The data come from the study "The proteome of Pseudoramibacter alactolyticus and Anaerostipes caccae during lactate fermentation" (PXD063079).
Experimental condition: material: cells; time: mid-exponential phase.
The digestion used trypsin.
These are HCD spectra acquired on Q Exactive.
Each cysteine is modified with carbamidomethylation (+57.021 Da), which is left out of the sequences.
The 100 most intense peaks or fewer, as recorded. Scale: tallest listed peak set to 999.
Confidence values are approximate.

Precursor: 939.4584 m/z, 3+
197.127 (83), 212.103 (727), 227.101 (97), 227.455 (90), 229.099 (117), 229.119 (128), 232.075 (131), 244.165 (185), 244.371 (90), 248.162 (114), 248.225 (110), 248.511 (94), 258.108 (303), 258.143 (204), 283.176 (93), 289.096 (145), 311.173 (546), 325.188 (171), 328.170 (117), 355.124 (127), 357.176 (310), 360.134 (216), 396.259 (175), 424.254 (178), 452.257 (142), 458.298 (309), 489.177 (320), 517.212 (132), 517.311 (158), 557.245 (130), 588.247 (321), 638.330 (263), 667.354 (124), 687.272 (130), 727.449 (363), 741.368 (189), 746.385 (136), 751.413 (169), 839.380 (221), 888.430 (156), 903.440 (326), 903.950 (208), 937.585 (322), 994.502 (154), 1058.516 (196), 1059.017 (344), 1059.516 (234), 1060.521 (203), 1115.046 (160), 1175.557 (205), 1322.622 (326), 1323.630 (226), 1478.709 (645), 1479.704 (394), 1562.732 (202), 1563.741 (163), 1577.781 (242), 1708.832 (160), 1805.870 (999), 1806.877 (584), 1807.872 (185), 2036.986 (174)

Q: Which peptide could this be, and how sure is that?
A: ACQEVLPNVPMVGVFDTAFHQTMPK (prob. 99%)

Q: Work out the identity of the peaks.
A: 232.075: b2, 244.165: y2, 311.173: internal-PNV, 325.188: internal-LPN, 328.170: internal-VPM, 357.176: internal-QEV, 360.134: b3, 424.254: internal-VLPN, 489.177: b4, 517.212: internal-CQEV, 588.247: b5, 638.330: internal-PNVPMV, 741.368: y6, 888.430: y7, 903.440: y16^2+, 903.950: y16^2+ iso1, 1058.516: y19^2+, 1059.017: y19^2+ iso1, 1059.516: y19^2+ iso2, 1175.557: y10, 1322.622: y11, 1323.630: y11 iso1, 1478.709: y13, 1479.704: y13 iso1, 1577.781: y14, 1708.832: y15, 1805.870: y16, 1806.877: y16 iso1, 1807.872: y16 iso2

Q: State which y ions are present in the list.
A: y2, y6, y7, y10, y11, y13, y14, y15, y16 and y19.

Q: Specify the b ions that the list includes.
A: b2, b3, b4 and b5.

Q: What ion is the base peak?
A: At m/z 1805.870: y16, corresponding to the last 16 residues (PMVGVFDTAFHQTMPK), charge 1+.